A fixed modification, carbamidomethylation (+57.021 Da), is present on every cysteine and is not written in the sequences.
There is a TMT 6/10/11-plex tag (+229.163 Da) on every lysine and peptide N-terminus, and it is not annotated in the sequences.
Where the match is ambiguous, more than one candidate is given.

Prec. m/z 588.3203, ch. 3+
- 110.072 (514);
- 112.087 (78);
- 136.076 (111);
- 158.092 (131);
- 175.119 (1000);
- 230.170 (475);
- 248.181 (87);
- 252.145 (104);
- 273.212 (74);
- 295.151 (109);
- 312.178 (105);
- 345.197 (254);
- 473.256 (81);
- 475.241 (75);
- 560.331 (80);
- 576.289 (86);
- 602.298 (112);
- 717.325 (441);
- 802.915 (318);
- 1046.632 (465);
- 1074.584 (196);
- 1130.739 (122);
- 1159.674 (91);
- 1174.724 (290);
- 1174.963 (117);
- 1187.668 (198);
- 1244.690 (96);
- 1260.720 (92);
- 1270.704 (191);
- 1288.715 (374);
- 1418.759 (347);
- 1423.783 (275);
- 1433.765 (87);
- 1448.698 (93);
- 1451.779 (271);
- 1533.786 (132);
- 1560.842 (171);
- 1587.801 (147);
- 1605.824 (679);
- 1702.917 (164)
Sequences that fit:
* DGAEDKLTYHR 0.99
Mods: only the fixed ones
Calculated monoisotopic mass: 1761.9415 Da
Intensity explained: 70%
Backbone bonds with an ion: 9 of 10
Precursor neutral mass: 1761.939 Da
What each peak is: 110.072 imm. H | 112.087 imm. R-NH3 | 136.076 imm. Y | 158.092 y(1)-NH3 | 175.119 y(1) | 230.170 intact tag | 295.151 y(2)-NH3 | 312.178 y(2) | 345.197 b(1) | 473.256 b(3) | 475.241 y(3) | 576.289 y(4) | 602.298 b(4) | 717.325 b(5) | 1046.632 y(6) | 1074.584 b(6) | 1159.674 a(7) | 1187.668 b(7) | 1260.720 a(8) | 1270.704 b(8)-H2O | 1288.715 b(8) | 1418.759 y(10) | 1423.783 a(9) | 1433.765 b(9)-H2O | 1451.779 b(9)

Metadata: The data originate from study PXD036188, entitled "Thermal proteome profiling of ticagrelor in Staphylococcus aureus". Organism of origin: Staphylococcus aureus. Sample details: tmt mix: ticagrelor doses and temperatures (2D thermal proteome profiling). Digestion: trypsin. Recorded on Q Exactive.